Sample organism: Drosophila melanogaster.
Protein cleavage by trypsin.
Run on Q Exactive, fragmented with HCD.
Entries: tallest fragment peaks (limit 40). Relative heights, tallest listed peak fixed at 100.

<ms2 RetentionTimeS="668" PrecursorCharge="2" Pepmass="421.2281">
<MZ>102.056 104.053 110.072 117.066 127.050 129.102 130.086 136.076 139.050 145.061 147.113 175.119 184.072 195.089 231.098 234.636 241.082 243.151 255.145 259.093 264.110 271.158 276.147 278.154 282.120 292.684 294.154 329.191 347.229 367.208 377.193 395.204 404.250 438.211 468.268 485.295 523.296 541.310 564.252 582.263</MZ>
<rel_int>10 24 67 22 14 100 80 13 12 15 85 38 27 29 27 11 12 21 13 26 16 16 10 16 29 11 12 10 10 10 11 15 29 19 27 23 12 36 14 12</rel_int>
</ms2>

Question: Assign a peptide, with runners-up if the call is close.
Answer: GSGVHGSIK [very high, 99%]

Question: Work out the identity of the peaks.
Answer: 110.07 immonium H, 117.07 a(2), 127.05 b(2)-H2O, 129.10 y(1)-H2O, 130.09 y(1)-NH3, 145.06 b(2), 147.11 y(1), 184.07 b(3)-H2O, 195.09 internal-HG, 264.11 internal-HGS-H2O, 271.16 y(5) 2+, 282.12 internal-HGS, 294.15 internal-GVH, 347.23 y(3), 395.20 internal-HGSI, 404.25 y(4), 438.21 b(5), 523.30 y(5)-H2O, 541.31 y(5), 564.25 b(7)-H2O, 582.26 b(7)

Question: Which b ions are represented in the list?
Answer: b2, b5 and b7.